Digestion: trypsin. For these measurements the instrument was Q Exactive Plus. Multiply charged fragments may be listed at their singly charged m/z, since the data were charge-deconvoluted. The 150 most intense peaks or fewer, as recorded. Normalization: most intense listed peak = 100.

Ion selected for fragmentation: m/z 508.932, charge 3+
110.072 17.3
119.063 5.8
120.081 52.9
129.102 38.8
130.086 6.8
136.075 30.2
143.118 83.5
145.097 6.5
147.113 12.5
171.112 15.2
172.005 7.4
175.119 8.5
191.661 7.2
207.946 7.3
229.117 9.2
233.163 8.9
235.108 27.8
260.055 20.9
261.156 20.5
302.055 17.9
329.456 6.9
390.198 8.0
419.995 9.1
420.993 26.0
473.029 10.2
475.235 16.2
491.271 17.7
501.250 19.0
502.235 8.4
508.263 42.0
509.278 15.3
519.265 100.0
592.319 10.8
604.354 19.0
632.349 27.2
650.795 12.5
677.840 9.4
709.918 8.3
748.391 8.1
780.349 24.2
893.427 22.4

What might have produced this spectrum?
1) RFNTILDFQENK (confidence 99%)

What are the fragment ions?
120.08	immonium F
129.10	y1-H2O
130.09	y1-NH3
147.11	y1
261.16	y2
390.20	y3
491.27	a4
501.25	b4-H2O
502.24	b4-NH3
519.27	b4
604.35	a5
632.35	b5
780.35	y6
893.43	y7

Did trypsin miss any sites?
The missed-cleavage count is 1, with no cut after R1.

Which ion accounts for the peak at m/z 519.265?
m/z 519.265 is identified as b4, representing the first 4 residues (RFNT), charge 1+.

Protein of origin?
Hypothetical lipoprotein (Fjoh_3915, A5FCZ6), residues 347 to 358.

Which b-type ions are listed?
b4 and b5.